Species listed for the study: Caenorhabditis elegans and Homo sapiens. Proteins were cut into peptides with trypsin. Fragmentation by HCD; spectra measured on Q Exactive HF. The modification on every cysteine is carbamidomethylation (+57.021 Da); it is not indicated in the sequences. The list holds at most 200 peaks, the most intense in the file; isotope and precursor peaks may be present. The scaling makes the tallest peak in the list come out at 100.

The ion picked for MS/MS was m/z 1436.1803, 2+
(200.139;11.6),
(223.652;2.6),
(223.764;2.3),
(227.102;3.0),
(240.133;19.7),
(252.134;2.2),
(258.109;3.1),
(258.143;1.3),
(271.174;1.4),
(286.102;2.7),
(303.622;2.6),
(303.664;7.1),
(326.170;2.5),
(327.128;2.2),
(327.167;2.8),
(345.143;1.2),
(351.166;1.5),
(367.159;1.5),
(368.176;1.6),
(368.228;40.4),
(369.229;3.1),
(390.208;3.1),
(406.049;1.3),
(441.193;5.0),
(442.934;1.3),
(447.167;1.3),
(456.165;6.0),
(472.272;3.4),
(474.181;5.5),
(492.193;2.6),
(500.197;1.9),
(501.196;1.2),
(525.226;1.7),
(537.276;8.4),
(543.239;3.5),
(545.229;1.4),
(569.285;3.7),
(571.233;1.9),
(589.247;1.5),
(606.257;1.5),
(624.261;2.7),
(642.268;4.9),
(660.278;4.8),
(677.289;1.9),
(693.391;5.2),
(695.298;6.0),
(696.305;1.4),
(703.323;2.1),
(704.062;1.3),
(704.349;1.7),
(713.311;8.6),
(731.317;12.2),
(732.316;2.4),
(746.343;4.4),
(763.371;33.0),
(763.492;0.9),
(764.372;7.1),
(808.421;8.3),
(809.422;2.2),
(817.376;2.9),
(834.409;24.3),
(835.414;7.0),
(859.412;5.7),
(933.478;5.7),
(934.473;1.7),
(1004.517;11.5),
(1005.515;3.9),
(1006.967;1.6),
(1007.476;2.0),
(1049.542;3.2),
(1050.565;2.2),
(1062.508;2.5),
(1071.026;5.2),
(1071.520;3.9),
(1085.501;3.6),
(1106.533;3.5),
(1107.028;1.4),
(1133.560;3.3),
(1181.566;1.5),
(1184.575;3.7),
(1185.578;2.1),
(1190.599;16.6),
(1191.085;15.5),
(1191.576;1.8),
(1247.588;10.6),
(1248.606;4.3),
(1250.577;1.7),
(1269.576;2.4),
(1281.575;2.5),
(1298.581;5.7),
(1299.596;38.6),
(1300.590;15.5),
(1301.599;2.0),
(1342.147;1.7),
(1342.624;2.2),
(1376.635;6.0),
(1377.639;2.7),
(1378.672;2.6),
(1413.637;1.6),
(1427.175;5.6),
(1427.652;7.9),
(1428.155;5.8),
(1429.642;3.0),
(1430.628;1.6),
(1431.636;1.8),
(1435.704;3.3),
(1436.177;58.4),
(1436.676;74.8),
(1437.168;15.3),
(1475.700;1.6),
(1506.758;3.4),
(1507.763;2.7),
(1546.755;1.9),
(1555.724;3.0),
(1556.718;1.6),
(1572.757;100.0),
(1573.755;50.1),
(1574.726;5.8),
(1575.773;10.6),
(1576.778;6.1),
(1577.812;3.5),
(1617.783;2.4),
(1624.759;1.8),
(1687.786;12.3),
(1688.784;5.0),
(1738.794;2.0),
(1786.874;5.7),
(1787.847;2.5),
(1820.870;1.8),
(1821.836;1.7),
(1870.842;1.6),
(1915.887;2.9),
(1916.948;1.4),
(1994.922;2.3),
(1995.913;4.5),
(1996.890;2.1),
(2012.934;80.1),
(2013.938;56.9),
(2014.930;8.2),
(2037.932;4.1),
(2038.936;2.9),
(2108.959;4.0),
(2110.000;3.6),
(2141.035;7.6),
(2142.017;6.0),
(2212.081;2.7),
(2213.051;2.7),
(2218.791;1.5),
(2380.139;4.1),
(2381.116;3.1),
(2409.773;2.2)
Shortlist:
- STSSEPAAKPEVDPVENEAVAPEFTNR	99%
Modified residues: none | Elemental formula: C122H191N33O47 | Calculated mass: 2870.3570 Da | Error: -3.8 ppm | Protein: Large ribosomal subunit protein uL18m (MRPL18, Q9H0U6) | Protein's organism: Homo sapiens | Peptide ends: one end was not made by the enzyme | Order taken from the database: S1-T2, S3-E5, P22-E23, T25-R27
Labelled peaks: 200.14 internal AK, 227.10 internal EP, 240.13 internal PAA, 258.11 b3-H2O, 271.17 internal AAK, 326.17 internal PEV, 345.14 b4-H2O, 368.23 internal PAAK, 369.23 internal PAAK isotope, 390.21 y3, 441.19 internal PEVD, 474.18 b5-H2O, 492.19 b5, 537.28 y4, 571.23 b6-H2O, 589.25 b6, 642.27 b7-H2O, 660.28 b7, 703.32 a8, 713.31 b8-H2O, 731.32 b8, 732.32 b8 isotope, 746.34 y6-NH3, 763.37 y6, 764.37 y6 isotope, 817.38 y7-NH3, 834.41 y7, 835.41 y7 isotope, 859.41 b9, 933.48 y8, 934.47 y8 isotope, 1004.52 y9, 1005.52 y9 isotope, 1006.97 y18 2+, 1007.48 y18 2+ isotope, 1062.51 y19-NH3 2+, 1071.03 y19 2+, 1071.52 y19 2+ isotope, 1085.50 b11, 1106.53 y20 2+, 1107.03 y20 2+ isotope, 1133.56 y10, 1181.57 y22-H2O 2+, 1184.58 b12, 1185.58 b12 isotope, 1190.60 y22 2+, 1247.59 y11, 1281.58 b13-H2O, 1299.60 b13, 1300.59 b13 isotope, 1301.60 b13 2nd isotope, 1342.15 y25 2+, 1376.64 y12, 1377.64 y12 isotope, 1427.18 prec-H2O 2+, 1427.65 prec-NH3 2+, 1428.16 prec-NH3 2+ isotope, 1436.18 prec 2+, 1436.68 prec 2+ isotope, 1437.17 prec 2+ 2nd isotope, 1475.70 y13, 1555.72 y14-NH3, 1556.72 y14-NH3 isotope, 1572.76 y14, 1573.76 y14 isotope, 1624.76 b16, 1687.79 y15, 1688.78 y15 isotope, 1738.79 b17, 1786.87 y16, 1915.89 y17, 1994.92 y18-H2O, 1995.91 y18-NH3, 2012.93 y18, 2013.94 y18 isotope, 2014.93 y18 2nd isotope, 2037.93 b20, 2038.94 b20 isotope, 2108.96 b21, 2141.04 y19, 2212.08 y20, 2380.14 y22